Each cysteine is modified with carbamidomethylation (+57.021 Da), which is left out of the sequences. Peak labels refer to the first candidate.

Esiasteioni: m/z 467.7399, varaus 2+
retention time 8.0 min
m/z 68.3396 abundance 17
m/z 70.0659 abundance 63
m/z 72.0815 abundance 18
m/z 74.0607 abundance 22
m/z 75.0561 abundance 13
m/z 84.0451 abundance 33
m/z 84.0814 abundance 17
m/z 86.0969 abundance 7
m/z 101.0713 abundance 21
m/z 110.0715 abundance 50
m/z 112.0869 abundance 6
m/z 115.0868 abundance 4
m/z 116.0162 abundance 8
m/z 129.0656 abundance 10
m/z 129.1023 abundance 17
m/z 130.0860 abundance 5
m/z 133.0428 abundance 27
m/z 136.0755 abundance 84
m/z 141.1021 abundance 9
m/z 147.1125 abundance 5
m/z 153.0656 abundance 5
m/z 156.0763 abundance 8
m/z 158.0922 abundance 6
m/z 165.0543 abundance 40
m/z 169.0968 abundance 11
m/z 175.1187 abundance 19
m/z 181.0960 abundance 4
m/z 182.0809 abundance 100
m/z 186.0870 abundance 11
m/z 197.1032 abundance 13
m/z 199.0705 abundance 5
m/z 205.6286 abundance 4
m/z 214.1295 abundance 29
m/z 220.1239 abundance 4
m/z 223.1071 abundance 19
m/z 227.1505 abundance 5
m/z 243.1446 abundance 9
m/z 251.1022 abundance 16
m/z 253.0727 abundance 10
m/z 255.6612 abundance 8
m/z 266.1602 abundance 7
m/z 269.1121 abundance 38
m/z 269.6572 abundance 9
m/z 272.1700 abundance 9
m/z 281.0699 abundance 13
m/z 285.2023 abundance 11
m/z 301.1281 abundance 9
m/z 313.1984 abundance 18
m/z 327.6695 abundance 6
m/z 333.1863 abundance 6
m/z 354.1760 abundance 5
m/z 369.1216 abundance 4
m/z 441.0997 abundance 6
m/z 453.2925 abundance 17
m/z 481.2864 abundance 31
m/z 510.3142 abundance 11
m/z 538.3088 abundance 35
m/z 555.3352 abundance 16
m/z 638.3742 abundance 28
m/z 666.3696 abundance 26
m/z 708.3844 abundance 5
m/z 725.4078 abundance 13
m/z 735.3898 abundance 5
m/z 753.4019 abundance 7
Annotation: 182.0809 y1, 269.1121 y2, 214.1295 b2, 313.1984 b3, 205.6286 b4^2, 481.2864 b5, 538.3088 b6, 269.6572 b6^2, 666.3696 b7, 753.4019 b8, 251.1022 y2-H2O, 197.1032 b2-NH3, 735.3898 b8-H2O, 285.2023 a3, 453.2925 a5, 510.3142 a6, 638.3742 a7, 725.4078 a8, 129.0656 int(AG), 141.1021 int(PA-CO), 158.0922 int(GQ-CO), 169.0968 int(PA), 186.0870 int(GQ), 354.1760 int(PAGQ), 70.0659 immonium P, 72.0815 immonium V, 84.0451 immonium Q-NH3, 101.0713 immonium Q, 112.0869 immonium R-NH3, 136.0755 immonium Y
Proposed peptide: GRVPAGQSY (99%)
Precursor mass error: -1.7 ppm
Intensity explained: 63%
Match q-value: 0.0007
Organism: Homo sapiens

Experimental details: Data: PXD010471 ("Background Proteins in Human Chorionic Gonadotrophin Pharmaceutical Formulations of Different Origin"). The sample originates from Homo sapiens. The digestion used trypsin. MS instrument: Q Exactive | fragmentation: HCD.